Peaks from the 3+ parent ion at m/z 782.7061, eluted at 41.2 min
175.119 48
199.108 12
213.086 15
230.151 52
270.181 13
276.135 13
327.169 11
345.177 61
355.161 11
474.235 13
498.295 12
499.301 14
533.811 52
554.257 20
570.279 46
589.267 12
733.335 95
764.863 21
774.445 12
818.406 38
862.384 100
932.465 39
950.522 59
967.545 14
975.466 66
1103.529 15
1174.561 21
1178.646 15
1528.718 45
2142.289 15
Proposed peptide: TKDPTFQPEGAAQLEYGSHNR
Probability correct: 99%
Mods: none
Elemental formula: C101H152N30O35
Calculated mass: 2345.1036 Da
Precursor error: -3.1 ppm
Bonds covered: 10 of 20
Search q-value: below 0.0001
Species: Paracoccus denitrificans
Marked peaks: y1 175.119 | internal-PT 199.108 | internal-DP 213.086 | b2 230.151 | internal-FQ 276.135 | b3-H2O 327.169 | b3 345.177 | internal-QPE 355.161 | internal-PTFQ 474.235 | internal-PEGAAQ 554.257 | y5 570.279 | y6 733.335 | y14++ 764.863 | b7 818.406 | y7 862.384 | y8 975.466 | y9 1103.529 | y10 1174.561 | y14 1528.718
Probable second peptide in the scan: LGVVEVPTNRPVQR, charge 2, m/z 782.45; its peaks: b3 270.181 | b5 498.295 | y4 499.301 | y8 967.545

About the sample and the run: Organism of origin: Paracoccus denitrificans PD1222. Sample details: strain: PD1222; material: cells; time: mid-exponential phase; extract: SDS lysate, tryptic peptides (SP3). The peptides result from digestion with trypsin. Measurements were performed with Q Exactive as the instrument.